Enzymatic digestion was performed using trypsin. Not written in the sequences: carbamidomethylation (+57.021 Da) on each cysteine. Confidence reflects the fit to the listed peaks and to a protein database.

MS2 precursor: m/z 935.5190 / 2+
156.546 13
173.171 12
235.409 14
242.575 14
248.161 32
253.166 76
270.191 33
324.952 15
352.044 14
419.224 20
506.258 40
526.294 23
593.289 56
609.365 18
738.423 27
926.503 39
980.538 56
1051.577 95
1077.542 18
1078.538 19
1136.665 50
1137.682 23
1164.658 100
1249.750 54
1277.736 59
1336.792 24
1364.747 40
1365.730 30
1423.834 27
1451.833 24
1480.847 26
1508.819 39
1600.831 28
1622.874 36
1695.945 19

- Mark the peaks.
  y2 at 248.16, y4 at 419.22, y5 at 506.26, y6 at 593.29, y15 at 1600.83, b2 at 270.19, b5 at 609.37, b6 at 738.42, b8 at 980.54, b9 at 1051.58, b9 2+ at 526.29, b10 at 1164.66, b11 at 1277.74, b13 at 1451.83, b14 at 1508.82, b15 at 1622.87, b2-NH3 at 253.17, a10 at 1136.67, a11 at 1249.75, p-H2O 2+ at 926.50

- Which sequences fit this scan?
  IRPLEELEALLSSGNTK
Estimated confidence: 99%

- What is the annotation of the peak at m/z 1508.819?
  m/z 1508.819 is identified as b14, representing the first 14 residues (IRPLEELEALLSSG), charge 1+.

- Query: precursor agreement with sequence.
  Calculation gives m/z 935.5176, hence an error of +1.4 ppm.

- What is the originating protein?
  3-hydroxy-3-methylglutaryl-coenzyme A reductase 1 (HMG1, P12683), residues 598 to 614.

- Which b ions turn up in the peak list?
  b2, b5, b6, b8, b9, b10, b11, b13, b14 and b15.